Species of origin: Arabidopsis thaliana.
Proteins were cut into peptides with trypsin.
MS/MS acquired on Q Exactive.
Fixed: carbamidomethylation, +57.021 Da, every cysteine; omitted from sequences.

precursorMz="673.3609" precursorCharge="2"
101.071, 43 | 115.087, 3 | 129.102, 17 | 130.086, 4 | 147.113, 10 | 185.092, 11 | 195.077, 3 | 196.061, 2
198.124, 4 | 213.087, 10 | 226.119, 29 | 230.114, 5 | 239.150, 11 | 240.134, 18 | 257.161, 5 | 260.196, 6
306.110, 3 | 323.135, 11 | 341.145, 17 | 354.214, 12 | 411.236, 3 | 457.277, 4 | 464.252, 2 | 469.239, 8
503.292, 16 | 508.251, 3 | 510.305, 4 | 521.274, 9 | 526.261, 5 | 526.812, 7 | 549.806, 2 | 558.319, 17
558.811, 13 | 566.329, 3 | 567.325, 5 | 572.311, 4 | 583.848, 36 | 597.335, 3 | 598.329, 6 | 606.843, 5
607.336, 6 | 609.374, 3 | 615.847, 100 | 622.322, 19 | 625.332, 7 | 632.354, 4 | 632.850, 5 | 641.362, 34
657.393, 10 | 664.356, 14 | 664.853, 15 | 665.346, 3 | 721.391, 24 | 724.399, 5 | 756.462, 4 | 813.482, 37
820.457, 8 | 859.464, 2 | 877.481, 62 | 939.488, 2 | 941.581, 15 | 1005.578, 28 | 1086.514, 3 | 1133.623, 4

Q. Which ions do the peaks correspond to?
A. 147.113 [y1], 260.196 [y2], 464.252 [y4], 521.274 [y5], 622.322 [y6], 721.391 [y7], 820.457 [y8], 877.481 [y9], 1005.578 [y10], 503.292 [y10++], 567.325 [y11++], 615.847 [y12++], 213.087 [b2], 341.145 [b3], 469.239 [b4], 526.261 [b5], 625.332 [b6], 724.399 [b7], 939.488 [b10], 1086.514 [b11], 129.102 [y1-H2O], 130.086 [y1-NH3], 457.277 [y5-CH4SO], 657.393 [y7-CH4SO], 756.462 [y8-CH4SO], 813.482 [y9-CH4SO], 859.464 [y9-H2O], 941.581 [y10-CH4SO], 558.319 [y11-H2O++], 558.811 [y11-NH3++], 583.848 [y12-CH4SO++], 606.843 [y12-H2O++], 607.336 [y12-NH3++], 195.077 [b2-H2O], 323.135 [b3-H2O], 508.251 [b5-H2O], 185.092 [a2], 597.335 [a6], 641.362 [parent-CH4SO++], 664.356 [parent-H2O++], 664.853 [parent-NH3++], 198.124 [int. PQ-CO], 226.119 [int. PQ], 257.161 [int. QK], 354.214 [int. PQK], 411.236 [int. PQKG], 510.305 [int. PQKGV], 609.374 [int. PQKGVV], 101.071 [immonium Q]

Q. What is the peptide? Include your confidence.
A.
* DPQKGVVTGGM[+15.9949]IK	99%

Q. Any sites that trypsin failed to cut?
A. Yes, 1: after K4.